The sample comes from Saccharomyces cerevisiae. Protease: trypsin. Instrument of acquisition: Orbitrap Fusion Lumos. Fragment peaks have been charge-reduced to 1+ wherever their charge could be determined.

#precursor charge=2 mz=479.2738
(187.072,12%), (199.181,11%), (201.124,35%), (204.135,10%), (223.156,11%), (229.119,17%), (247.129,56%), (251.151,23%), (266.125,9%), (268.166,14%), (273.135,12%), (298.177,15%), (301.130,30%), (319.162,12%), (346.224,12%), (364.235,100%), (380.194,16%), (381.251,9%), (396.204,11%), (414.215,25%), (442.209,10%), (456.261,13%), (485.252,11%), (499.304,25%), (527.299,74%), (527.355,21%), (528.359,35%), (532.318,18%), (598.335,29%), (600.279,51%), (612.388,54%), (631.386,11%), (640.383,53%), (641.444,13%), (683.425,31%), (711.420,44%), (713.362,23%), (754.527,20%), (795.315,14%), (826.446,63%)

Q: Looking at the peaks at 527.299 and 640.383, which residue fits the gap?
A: The separation is 113.084, consistent with leucine or isoleucine (L/I) at residue mass 113.084.

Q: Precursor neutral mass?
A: The neutral mass is 956.533 Da, from (m/z − 1.00728) × 2.

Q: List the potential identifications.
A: LLHYLADL (prob. 99%)

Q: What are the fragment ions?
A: 364.24 [b3]; 527.30 [b4]; 826.45 [b7]; 247.13 [y2]; 612.39 [a5]; 640.38 [b5]; 711.42 [b6]; 683.43 [a6]; 301.13 [int HY]; 414.22 [int LHY]; 499.30 [a4]; 713.36 [y6-H2O]; 251.15 [int LH]; 229.12 [y2-H2O]; 187.07 [int AD]; 273.14 [int HY-CO]; 346.22 [b3-H2O]; 199.18 [a2]; 223.16 [int LH-CO]; 485.25 [int HYLA]